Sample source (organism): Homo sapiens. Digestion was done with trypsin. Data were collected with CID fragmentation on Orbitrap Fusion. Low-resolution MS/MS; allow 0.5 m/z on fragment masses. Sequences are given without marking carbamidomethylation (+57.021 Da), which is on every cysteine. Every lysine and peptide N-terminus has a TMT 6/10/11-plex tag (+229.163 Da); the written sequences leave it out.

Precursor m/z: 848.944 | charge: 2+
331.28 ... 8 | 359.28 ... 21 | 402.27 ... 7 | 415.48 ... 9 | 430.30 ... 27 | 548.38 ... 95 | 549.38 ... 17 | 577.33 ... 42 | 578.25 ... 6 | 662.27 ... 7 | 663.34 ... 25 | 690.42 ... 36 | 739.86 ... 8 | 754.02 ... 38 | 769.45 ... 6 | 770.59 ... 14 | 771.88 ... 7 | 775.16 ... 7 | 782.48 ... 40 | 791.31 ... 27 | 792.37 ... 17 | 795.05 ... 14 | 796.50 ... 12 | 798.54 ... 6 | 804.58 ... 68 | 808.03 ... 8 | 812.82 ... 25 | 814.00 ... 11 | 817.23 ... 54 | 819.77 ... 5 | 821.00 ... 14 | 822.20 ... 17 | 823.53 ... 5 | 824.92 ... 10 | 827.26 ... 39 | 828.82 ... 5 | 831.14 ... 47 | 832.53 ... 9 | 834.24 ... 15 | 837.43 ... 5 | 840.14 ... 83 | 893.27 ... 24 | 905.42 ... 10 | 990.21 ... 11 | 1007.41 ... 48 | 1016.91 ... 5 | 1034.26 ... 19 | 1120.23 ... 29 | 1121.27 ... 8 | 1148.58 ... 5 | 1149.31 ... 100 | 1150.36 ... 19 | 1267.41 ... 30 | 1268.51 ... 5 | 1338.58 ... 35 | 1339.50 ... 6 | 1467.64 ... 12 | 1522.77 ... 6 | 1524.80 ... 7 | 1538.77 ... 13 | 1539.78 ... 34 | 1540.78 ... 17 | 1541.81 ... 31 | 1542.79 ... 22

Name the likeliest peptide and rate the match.
EAFLNTEDKGD
Estimated probability: 99%

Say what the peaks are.
331.28 = a1; 359.28 = b1; 402.27 = a2; 430.30 = b2; 548.38 = y3; 577.33 = b3; 578.25 = b3 iso1; 662.27 = a4; 663.34 = y4; 690.42 = b4; 754.02 = b9 2+; 782.48 = b10 2+; 804.58 = b5; 840.14 = p-H2O 2+; 893.27 = y6; 905.42 = b6; 1007.41 = y7; 1034.26 = b7; 1149.31 = b8; 1150.36 = b8 iso1; 1267.41 = y9; 1268.51 = y9 iso1; 1338.58 = y10; 1339.50 = y10 iso1

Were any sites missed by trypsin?
Missed cleavage count: 1; located after K9.

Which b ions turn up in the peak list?
b1, b2, b3, b4, b5, b6, b7, b8, b9 and b10.

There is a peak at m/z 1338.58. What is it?
At m/z 1338.58 the ion is y10, which denotes the last 10 residues (AFLNTEDKGD), charge 1+.

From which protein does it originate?
Spectrin alpha chain, non-erythrocytic 1 (SPTAN1, Q13813), residues 1465 to 1475.